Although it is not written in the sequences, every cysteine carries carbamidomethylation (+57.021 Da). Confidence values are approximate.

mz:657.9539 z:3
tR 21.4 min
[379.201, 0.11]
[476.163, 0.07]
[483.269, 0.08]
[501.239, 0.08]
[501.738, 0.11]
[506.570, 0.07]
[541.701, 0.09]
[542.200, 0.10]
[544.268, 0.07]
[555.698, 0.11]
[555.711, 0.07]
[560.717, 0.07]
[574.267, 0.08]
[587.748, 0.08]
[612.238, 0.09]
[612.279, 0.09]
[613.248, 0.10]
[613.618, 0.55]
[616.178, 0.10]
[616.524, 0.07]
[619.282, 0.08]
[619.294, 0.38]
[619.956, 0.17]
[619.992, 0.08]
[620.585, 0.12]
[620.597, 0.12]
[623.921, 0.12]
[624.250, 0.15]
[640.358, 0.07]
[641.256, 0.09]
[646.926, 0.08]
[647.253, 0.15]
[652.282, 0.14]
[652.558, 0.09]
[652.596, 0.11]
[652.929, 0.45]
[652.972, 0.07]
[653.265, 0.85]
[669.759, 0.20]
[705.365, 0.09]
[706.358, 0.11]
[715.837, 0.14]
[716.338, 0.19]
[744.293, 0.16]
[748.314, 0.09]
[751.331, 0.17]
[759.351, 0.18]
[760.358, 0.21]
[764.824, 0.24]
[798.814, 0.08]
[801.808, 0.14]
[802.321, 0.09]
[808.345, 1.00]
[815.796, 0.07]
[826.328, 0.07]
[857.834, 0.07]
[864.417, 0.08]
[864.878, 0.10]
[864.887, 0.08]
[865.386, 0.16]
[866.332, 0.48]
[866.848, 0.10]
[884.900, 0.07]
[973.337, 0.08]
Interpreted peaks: y6 (705.37) | y13²⁺ (764.82) | y14²⁺ (808.35) | y15²⁺ (864.89) | b9²⁺ (541.70) | y13-H3PO4²⁺ (715.84) | y14-H3PO4²⁺ (759.35) | b5-NH3 (542.20) | prec-NH3³⁺ (652.28) | y13-H3PO4²⁺ isotope (716.34)
Leading candidate: ENLSDERAS[Phospho]GQSCTLPK
P(correct): 0.65
Alternative assignments: ENLSDERASGQS[Phospho]CTLPK (0.20)
The site of the modification is ambiguous.
From protein: Regulator of nonsense transcripts 3B (UPF3B, Q9BZI7); Neutral mass: 1970.840 Da

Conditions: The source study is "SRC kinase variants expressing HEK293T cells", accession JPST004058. The sample was obtained from Homo sapiens. The sample: strain: HEK293T; material: cell lysate; extract: TiO2 phosphopeptide enrichment. Proteolysis was carried out with trypsin.